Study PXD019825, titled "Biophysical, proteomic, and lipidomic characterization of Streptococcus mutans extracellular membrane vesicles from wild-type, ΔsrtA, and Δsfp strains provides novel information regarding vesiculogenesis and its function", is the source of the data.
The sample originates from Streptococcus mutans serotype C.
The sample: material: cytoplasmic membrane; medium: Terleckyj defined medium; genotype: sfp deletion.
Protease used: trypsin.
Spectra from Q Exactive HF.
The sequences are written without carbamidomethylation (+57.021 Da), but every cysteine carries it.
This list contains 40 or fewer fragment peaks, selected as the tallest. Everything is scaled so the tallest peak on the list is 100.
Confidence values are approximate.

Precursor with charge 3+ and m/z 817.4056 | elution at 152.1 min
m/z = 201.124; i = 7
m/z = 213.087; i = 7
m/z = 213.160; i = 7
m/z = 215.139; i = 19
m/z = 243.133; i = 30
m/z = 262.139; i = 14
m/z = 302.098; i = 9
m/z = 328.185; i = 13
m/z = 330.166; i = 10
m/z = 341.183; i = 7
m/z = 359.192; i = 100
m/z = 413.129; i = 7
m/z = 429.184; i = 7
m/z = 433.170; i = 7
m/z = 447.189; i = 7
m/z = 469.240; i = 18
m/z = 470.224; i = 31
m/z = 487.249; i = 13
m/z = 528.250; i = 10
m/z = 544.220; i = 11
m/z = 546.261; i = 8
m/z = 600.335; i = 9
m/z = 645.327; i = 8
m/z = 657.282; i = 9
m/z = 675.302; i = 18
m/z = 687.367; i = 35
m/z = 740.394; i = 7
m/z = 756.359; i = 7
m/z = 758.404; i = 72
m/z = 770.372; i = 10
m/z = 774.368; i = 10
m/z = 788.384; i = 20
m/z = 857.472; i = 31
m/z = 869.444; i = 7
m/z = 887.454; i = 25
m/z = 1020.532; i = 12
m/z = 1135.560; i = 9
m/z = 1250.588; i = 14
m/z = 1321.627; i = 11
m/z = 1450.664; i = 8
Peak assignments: 262.139 -> y2 +DK | 359.192 -> y3 +P | 487.249 -> y4 +Q | 600.335 -> y5 +I | 687.367 -> y6 +S | 758.404 -> y7 +A | 857.472 -> y8 +V | 1020.532 -> y9 +Y | 1135.560 -> y10 +D | 1250.588 -> y11 +D | 1321.627 -> y12 +A | 1450.664 -> y13 +E | 243.133 -> b2 +IE | 330.166 -> b3 +S | 675.302 -> b6 +MVD | 788.384 -> b7 +L | 887.454 -> b8 +V | 341.183 -> y3-H2O | 469.240 -> y4-H2O | 470.224 -> y4-NH3 | 740.394 -> y7-H2O | 770.372 -> b7-H2O | 869.444 -> b8-H2O | 215.139 -> a2 | 201.124 -> int(SI) | 213.087 -> int(PD) | 213.160 -> int(LV) | 302.098 -> int(ADD) | 328.185 -> int(VDL) | 447.189 -> int(ESMV)
ID: IESMVDLVIEADDYVASIQPDK
ID confidence: confident, 99%
Formula: C107H172N24O39S
Error: +0.6 ppm
Bond coverage: 17 of 21
From protein: Sua5/YciO/YrdC/YwlC family protein (IGS65_001690, A0AAX1K366)
Residues: 173-194
Species: Streptococcus mutans
Precursor neutral mass: 2449.195 Da